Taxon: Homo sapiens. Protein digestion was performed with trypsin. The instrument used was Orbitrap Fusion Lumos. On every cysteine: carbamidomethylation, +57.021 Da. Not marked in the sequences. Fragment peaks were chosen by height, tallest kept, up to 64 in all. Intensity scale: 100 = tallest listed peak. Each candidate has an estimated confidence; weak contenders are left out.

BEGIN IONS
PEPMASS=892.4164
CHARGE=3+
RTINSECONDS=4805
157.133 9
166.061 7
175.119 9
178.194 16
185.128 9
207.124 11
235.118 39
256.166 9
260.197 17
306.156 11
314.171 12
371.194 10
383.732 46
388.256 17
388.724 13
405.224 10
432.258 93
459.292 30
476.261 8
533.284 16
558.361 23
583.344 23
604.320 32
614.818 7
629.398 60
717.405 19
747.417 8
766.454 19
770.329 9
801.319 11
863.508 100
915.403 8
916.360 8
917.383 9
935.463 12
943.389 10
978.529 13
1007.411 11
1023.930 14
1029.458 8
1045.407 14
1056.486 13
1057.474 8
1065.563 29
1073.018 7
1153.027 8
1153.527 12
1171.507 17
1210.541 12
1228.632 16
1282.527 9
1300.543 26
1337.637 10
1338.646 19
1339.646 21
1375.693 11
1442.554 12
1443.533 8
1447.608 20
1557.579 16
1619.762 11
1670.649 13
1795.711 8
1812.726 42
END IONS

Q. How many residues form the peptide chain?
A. Peptide length = 25 residues.

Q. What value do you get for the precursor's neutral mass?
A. 2674.227 Da, from (m/z − 1.00728) × 3.

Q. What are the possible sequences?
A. {"AALDCSTSHLDEFYSDPHAVAGALK": 0.99}

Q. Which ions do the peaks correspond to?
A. 863.508 y9, 432.258 y9^2, 629.398 y7, 383.732 y8^2, 1812.726 b16, 235.118 internal PH, 459.292 y5, 1065.563 y11, 1300.543 b12, 558.361 y6, 1447.608 b13, 766.454 y8, 260.197 y2, 1171.507 b11, 388.256 y4, 533.284 y11^2, 1228.632 y12, 1023.930 b18^2, 1056.486 b10, 978.529 y10, 1153.527 y21^2 13C, 1210.541 y22^2, 935.463 y17^2, 1619.762 y15, 1375.693 y13, 306.156 internal PHA, 207.124 internal PH-CO, 371.194 b4, 405.224 internal PHAV, 943.389 b9, 185.128 internal AL, 256.166 b3, 157.133 internal AL-CO, 1282.527 b12-H2O, 915.403 a9, 476.261 internal PHAVA, 1153.027 y21^2, 614.818 y12^2, 1073.018 y20^2

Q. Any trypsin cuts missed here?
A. No, none.

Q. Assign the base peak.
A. m/z 863.508 is assigned as y9, that is, the last 9 residues (PHAVAGALK), charge 1+.